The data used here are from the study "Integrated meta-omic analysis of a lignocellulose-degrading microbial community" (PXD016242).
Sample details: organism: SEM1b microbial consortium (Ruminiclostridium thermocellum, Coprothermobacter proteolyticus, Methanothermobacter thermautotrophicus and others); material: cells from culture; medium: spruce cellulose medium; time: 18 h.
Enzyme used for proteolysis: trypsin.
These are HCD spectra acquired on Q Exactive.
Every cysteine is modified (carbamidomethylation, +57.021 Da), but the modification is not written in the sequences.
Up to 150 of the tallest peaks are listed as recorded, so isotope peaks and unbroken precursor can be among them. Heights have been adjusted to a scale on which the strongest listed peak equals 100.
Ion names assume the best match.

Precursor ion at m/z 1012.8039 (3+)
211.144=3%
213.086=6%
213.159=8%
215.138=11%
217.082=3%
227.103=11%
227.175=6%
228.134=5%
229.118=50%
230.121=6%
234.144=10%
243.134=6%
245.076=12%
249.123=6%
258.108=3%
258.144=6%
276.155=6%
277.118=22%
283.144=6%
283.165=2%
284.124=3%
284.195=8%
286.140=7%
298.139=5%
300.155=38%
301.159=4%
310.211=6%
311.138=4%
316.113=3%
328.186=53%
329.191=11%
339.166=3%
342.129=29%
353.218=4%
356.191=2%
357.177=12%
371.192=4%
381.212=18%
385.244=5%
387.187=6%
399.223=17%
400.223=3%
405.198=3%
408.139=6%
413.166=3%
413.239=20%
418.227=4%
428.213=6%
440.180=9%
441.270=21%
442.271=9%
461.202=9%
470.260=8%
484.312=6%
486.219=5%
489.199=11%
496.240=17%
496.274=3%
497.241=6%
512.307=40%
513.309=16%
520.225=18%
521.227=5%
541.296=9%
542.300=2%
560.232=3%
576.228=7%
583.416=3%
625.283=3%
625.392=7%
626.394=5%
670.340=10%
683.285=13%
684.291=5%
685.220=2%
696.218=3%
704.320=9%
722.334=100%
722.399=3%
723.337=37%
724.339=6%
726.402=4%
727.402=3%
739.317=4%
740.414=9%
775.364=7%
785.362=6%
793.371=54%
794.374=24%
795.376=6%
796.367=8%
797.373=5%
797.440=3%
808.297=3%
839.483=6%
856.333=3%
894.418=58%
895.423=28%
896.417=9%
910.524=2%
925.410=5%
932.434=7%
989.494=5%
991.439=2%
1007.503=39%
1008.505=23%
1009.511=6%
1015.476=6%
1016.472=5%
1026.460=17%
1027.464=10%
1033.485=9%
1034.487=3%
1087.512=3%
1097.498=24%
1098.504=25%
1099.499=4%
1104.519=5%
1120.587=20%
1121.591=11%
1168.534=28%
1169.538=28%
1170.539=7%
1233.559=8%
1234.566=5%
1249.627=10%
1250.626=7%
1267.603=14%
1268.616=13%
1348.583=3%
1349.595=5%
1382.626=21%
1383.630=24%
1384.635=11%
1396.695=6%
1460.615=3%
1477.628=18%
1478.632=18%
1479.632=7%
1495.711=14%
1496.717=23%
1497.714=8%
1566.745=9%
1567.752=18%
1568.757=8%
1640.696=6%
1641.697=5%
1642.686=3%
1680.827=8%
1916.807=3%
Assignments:
234.144 → y2
258.108 → internal GAE
286.140 → internal DLG
298.139 → internal APE
300.155 → b3
301.159 → b3 13C
316.113 → internal AED
342.129 → internal PED
357.177 → internal DLGA
371.192 → internal LGAE
381.212 → y3
385.244 → a4
399.223 → internal LDLG
400.223 → internal LDLG 13C
408.139 → internal DEY
413.166 → internal APED
413.239 → b4
440.180 → internal EYF
470.260 → b5
489.199 → internal PEDF
496.240 → y4
497.241 → y4 13C
541.296 → b6
542.300 → b6 13C
576.228 → internal PEDFS
625.283 → y5
670.340 → b7
704.320 → y6-H2O
722.334 → y6
723.337 → y6 13C
724.339 → y6 13C2
775.364 → y7-H2O
785.362 → b8
793.371 → y7
794.374 → y7 13C
795.376 → y7 13C2
894.418 → y8
895.423 → y8 13C
932.434 → b9
989.494 → y9-H2O
1007.503 → y9
1008.505 → y9 13C
1009.511 → y9 13C2
1015.476 → b10-H2O
1016.472 → b10-H2O 13C
1033.485 → b10
1034.487 → b10 13C
1104.519 → b11
1120.587 → y10
1121.591 → y10 13C
1233.559 → b12
1234.566 → b12 13C
1249.627 → y11
1250.626 → y11 13C
1348.583 → b13
1396.695 → y12
1477.628 → b14
1478.632 → b14 13C
1479.632 → b14 13C2
1640.696 → b15
1641.697 → b15 13C
1916.807 → b17
Call: ALDLGAEDFTAEDEYFEIITAPEDFSK (prob. 99%)
Mods: none
Chemical formula: C137H198N28O50
Calculated monoisotopic mass: 3035.3812 Da
Precursor error: +2.9 ppm
Intensity explained: 49%
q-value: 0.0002
Protein match: Probable transcriptional regulatory protein Cthe_2075 (Cthe_2075, A3DH53)
Position in protein: 157-183
Stretches of unproven order: A1-D3, S26-K27